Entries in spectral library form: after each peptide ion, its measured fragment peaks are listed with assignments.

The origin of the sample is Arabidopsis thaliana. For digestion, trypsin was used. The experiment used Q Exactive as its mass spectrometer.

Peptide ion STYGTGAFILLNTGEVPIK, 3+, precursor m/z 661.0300
120.082|0.39 (F immonium)
129.103|0.22 (y1-H2O)
130.087|0.13 (y1-NH3)
136.076|0.74 (Y immonium)
143.082|0.15
143.118|0.07
147.114|0.28 (y1)
159.077|0.07 (int GT)
161.093|0.17 (a2)
169.134|0.08 (int VP-CO)
171.078|0.08 (b2-H2O)
175.120|0.14
183.113|0.06
183.150|0.26 (int PI-CO)
189.088|0.18 (b2)
197.130|0.08 (int VP)
199.181|0.10 (int IL-CO)
201.124|0.10
207.113|0.08
211.145|0.17 (int PI)
212.105|0.08
215.139|0.06
216.099|0.12 (int NT)
227.178|0.09 (int IL)
228.135|0.07 (int LN)
233.167|0.09 (int FI-CO)
260.199|0.07 (y2)
261.160|0.06 (int FI)
276.135|0.06 (int GAF)
334.141|0.09 (b3-H2O)
357.251|1.00 (y3)
402.163|0.11 (int NTGE)
456.321|0.23 (y4)
529.281|0.07
579.260|0.07
597.276|0.08
602.257|0.09
611.357|0.09
620.267|0.11 (b7-H2O)
631.356|0.07
642.385|0.31 (y6)
692.341|0.11
702.396|0.11
710.365|0.11
743.434|0.22 (y7)
749.330|0.12
763.382|0.08
767.339|0.15 (b8-H2O)
773.457|0.07
785.346|0.11 (b8)
839.469|0.14 (y8-H2O)
840.458|0.22 (y8-NH3)
857.476|0.49 (y8)
862.409|0.09
880.424|0.15 (b9-H2O)
898.439|0.06 (b9)
902.514|0.07
924.515|0.07
952.556|0.07 (y9-H2O)
953.533|0.12 (y9-NH3)
970.563|0.26 (y9)
1018.564|0.10
1066.627|0.07 (y10-NH3)
1083.653|0.14 (y10)
Confidence: 99%

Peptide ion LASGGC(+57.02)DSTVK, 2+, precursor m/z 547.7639
129.103|0.13 (y1-H2O)
130.087|0.11 (y1-NH3)
136.076|0.03
145.062|0.09 (int SG)
147.113|0.18 (y1)
157.134|0.71 (a2)
159.077|0.03 (int AS)
175.120|0.03
185.129|0.47 (b2)
244.167|0.22 (a3)
246.182|0.03 (y2)
248.162|0.04
266.882|0.03
347.230|0.03 (y3)
434.262|0.23 (y4)
455.705|0.03 (y9++)
477.143|0.08
611.196|0.03
629.204|0.04
647.209|0.04
659.243|0.03
709.318|0.12 (y6)
746.287|0.04
766.344|0.25 (y7)
823.369|0.40 (y8)
892.384|0.04 (y9-H2O)
910.399|1.00 (y9)
963.426|0.03 (y10-H2O)
981.440|0.29 (y10)
Confidence: 99%